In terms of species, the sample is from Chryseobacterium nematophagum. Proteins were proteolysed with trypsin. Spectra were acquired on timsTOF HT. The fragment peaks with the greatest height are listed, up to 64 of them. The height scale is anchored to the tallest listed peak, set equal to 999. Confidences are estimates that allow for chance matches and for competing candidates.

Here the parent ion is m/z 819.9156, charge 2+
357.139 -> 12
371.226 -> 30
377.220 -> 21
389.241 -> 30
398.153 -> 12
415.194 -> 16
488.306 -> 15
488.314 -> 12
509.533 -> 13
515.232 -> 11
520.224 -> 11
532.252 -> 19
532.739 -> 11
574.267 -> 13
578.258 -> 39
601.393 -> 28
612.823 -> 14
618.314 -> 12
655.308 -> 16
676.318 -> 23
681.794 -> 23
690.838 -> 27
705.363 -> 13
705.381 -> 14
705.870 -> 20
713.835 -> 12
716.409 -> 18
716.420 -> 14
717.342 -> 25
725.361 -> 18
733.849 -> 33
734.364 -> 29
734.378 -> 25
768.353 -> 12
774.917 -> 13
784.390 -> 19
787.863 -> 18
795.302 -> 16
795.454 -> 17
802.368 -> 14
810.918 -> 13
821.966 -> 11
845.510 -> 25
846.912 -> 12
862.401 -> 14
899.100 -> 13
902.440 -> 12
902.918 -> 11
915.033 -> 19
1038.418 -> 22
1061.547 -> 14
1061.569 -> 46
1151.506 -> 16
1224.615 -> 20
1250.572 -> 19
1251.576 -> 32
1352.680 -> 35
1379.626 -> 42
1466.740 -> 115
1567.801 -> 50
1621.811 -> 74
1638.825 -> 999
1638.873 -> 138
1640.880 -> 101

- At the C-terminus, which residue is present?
  Residue: lysine (K).

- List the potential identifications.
  ATNQYGC[Carbamidomethyl]KDIVEIK
Match probability: 0.99

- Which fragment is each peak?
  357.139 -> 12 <?>
371.226 -> 30 <y3-H2O>
377.220 -> 21 <?>
389.241 -> 30 <y3>
398.153 -> 12 <?>
415.194 -> 16 <b4>
488.306 -> 15 <y4>
488.314 -> 12 <?>
509.533 -> 13 <?>
515.232 -> 11 <?>
520.224 -> 11 <?>
532.252 -> 19 <?>
532.739 -> 11 <?>
574.267 -> 13 <?>
578.258 -> 39 <b5>
601.393 -> 28 <y5>
612.823 -> 14 <y10(2+)>
618.314 -> 12 <?>
655.308 -> 16 <?>
676.318 -> 23 <?>
681.794 -> 23 <b12-NH3(2+)>
690.838 -> 27 <?>
705.363 -> 13 <?>
705.381 -> 14 <?>
705.870 -> 20 <?>
713.835 -> 12 <?>
716.409 -> 18 <?>
716.420 -> 14 <y6>
717.342 -> 25 <?>
725.361 -> 18 <y12-NH3(2+)>
733.849 -> 33 <?>
734.364 -> 29 <?>
734.378 -> 25 <?>
768.353 -> 12 <?>
774.917 -> 13 <?>
784.390 -> 19 <y13(2+)>
787.863 -> 18 <?>
795.302 -> 16 <b7>
795.454 -> 17 <?>
802.368 -> 14 <?>
810.918 -> 13 <parent-H2O(2+)>
821.966 -> 11 <?>
845.510 -> 25 <?>
846.912 -> 12 <?>
862.401 -> 14 <?>
899.100 -> 13 <?>
902.440 -> 12 <?>
902.918 -> 11 <?>
915.033 -> 19 <?>
1038.418 -> 22 <b9>
1061.547 -> 14 <?>
1061.569 -> 46 <y9>
1151.506 -> 16 <b10>
1224.615 -> 20 <y10>
1250.572 -> 19 <b11>
1251.576 -> 32 <?>
1352.680 -> 35 <y11>
1379.626 -> 42 <b12>
1466.740 -> 115 <y12>
1567.801 -> 50 <y13>
1621.811 -> 74 <?>
1638.825 -> 999 <parent>
1638.873 -> 138 <?>
1640.880 -> 101 <?>

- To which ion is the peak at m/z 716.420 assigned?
  m/z 716.420 is identified as y6, representing the last 6 residues (DIVEIK), charge 1+.

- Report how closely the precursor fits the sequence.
  Using the theoretical m/z of 819.9114, one obtains an error of +5.1 ppm.